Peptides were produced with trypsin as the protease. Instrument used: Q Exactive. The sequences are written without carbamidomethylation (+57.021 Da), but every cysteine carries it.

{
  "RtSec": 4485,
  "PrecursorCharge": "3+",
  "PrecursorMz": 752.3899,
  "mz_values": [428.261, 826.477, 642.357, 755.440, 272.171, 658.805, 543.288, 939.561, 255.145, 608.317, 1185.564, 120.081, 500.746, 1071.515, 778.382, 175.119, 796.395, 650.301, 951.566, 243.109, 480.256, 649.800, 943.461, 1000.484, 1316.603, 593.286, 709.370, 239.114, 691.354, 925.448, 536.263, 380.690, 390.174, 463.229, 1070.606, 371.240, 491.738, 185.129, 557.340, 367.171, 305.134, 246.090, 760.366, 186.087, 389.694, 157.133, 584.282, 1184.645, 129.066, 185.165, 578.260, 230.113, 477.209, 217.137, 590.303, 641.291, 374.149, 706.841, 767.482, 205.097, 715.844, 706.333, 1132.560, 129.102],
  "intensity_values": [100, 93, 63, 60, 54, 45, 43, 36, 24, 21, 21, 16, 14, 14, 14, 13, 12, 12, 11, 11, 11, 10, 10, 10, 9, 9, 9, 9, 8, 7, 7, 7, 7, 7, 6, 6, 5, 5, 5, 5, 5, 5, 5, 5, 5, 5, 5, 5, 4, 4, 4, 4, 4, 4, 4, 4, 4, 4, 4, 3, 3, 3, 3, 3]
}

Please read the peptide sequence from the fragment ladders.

The 3+ precursor at m/z 752.3899 corresponds to a neutral mass of 2254.148 Da.

Starting from water plus a proton (19.018), the y series reads from the C-terminus:
y1 175.119: +156.101 = R
y2 272.171: +97.052 = P
y3 371.240: +99.069 = V
y4 428.261: +57.021 = G
y5 543.288: +115.027 = D
y6 642.357: +99.069 = V
y7 755.440: +113.083 = L/I
y8 826.477: +71.037 = A
y9 939.561: +113.084 = L/I
y10 1070.606: +131.045 = M
y11 1184.645: +114.039 = N
Final y -> MH+: 1070.51 = unidentified residues

b series, N-terminal end first, starting from the mass of a proton (1.007):
b2 239.114: +238.107 = maybe H + T; order not shown
b3 367.171: +128.057 = Q
b4 480.256: +113.085 = L/I
b5 608.317: +128.061 = Q
b7 796.395: +188.078 = maybe G + M, or S + T; order not shown
b8 943.461: +147.066 = F
b9 1000.484: +57.023 = G
b10 1071.515: +71.031 = A
b11 1185.564: +114.049 = N
b12 1316.603: +131.039 = M

Putting the steps together: <gap 238.107>QLQ<gap 188.078>FGANMLALVDGVPR. This is not a full sequence. Any L could be I.

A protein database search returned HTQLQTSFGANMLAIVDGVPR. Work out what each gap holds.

The gap of 238.107 is HT, calculated 238.107.
The gap of 188.078 is TS, calculated 188.080.
Peptide mass: 2254.153 Da (calculated).

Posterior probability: 99%
Peak labels:
175.119 → y1
272.171 → y2
371.240 → y3
428.261 → y4
543.288 → y5
642.357 → y6
755.440 → y7
826.477 → y8
939.561 → y9
1070.606 → y10
1184.645 → y11
239.114 → b2
367.171 → b3
480.256 → b4
608.317 → b5
796.395 → b7
943.461 → b8
1000.484 → b9
500.746 → b9^2
1071.515 → b10
536.263 → b10^2
1185.564 → b11
593.286 → b11^2
1316.603 → b12
658.805 → b12^2
255.145 → y2-17
463.229 → b4-17
590.303 → b5-18
691.354 → b6-18
778.382 → b7-18
389.694 → b7-18^2
925.448 → b8-18
491.738 → b9-18^2
584.282 → b11-18^2
649.800 → b12-18^2
706.841 → b13-17^2
129.066 → internal GA
157.133 → internal LA-28
185.129 → internal LA
186.087 → internal AN
205.097 → internal FG
230.113 → internal TQ
243.109 → internal GAN
246.090 → internal NM
374.149 → internal GANM
390.174 → internal FGAN
120.081 → immonium F
650.301 → b12-18^2 iso1